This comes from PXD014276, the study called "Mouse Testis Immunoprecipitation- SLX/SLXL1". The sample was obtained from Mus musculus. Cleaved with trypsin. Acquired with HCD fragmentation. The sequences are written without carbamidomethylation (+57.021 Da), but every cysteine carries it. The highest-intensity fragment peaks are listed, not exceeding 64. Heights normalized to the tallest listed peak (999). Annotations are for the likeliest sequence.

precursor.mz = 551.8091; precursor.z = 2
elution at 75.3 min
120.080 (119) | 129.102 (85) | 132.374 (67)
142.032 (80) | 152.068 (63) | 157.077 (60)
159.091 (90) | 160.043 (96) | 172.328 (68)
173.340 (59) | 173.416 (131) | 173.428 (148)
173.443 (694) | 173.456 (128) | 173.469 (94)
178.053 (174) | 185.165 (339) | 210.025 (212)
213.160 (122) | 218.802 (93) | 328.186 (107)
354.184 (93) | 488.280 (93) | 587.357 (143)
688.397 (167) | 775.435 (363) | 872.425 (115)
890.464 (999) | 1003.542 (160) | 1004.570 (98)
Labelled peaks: {"488.280": "y4", "587.357": "y5 +V", "688.397": "y6 +T", "775.435": "y7 +S", "890.464": "y8 +N[+0.9840]", "1003.542": "y9 +L", "213.160": "b2 +VL", "328.186": "b3 +N[+0.9840]", "185.165": "a2"}
ID: VLN[+0.9840]STVELAR
Estimated confidence: high
Modifications: deamidation on N3
Theoretical neutral mass: 1101.6030 Da
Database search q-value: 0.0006
From protein: Serine/threonine-protein kinase Nek1 (Nek1, P51954)
Position in protein: 152-161
Taxon: Mus musculus
Residues the ladder does not order: E7-R10